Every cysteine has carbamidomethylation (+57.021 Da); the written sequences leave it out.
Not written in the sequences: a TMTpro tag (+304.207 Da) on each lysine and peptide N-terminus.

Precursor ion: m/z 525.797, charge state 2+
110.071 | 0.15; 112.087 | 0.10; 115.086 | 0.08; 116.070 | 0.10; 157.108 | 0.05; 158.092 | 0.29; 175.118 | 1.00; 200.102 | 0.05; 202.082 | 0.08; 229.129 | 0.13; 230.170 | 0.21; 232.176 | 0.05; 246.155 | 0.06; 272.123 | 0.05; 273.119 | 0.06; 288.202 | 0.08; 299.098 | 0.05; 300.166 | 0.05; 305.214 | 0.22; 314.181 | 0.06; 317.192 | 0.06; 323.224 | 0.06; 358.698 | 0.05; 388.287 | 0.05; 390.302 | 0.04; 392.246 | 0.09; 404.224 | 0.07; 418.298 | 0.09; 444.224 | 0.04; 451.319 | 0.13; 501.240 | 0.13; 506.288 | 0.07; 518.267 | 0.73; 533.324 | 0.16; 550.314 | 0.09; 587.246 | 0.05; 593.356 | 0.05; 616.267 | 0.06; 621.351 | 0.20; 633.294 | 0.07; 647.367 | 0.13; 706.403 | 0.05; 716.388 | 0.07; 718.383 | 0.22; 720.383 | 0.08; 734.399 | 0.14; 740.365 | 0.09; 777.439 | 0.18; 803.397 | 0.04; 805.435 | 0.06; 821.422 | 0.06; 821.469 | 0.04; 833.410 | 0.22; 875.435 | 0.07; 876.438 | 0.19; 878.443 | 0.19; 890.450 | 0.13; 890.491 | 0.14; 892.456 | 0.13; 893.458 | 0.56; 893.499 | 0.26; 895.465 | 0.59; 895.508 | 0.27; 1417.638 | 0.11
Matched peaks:
175.118,y1 +R
246.155,y2 +A
317.192,y3 +A
404.224,y4 +S
518.267,y5 +N
633.294,y6 +D
418.298,b1 +L
533.324,b2 +D
647.367,b3 +N
734.399,b4 +S
805.435,b5 +A
157.108,y1-H2O
158.092,y1-NH3
229.129,y2-NH3
300.166,y3-NH3
501.240,y5-NH3
616.267,y6-NH3
716.388,b4-H2O
390.302,a1
706.403,a4
777.439,a5
273.119,int NSA
112.087,imm(R-NH3)
305.214,intact tag
Peptide call: LDNSAAR (secure)
Calculated monoisotopic mass: 1049.5790 Da | Intensity explained: 43% | Cleavages seen: 6 of 6 | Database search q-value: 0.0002 | Observed mass: 1049.579 Da | Order not fixed by the main ion series: none

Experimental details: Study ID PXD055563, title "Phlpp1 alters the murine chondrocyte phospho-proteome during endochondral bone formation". Biological source: Mus musculus. Sample conditions: material: chondrocytes; extract: total protein (unenriched); fraction: 10. Proteins were proteolysed with trypsin. For these measurements the instrument was Orbitrap Fusion Lumos.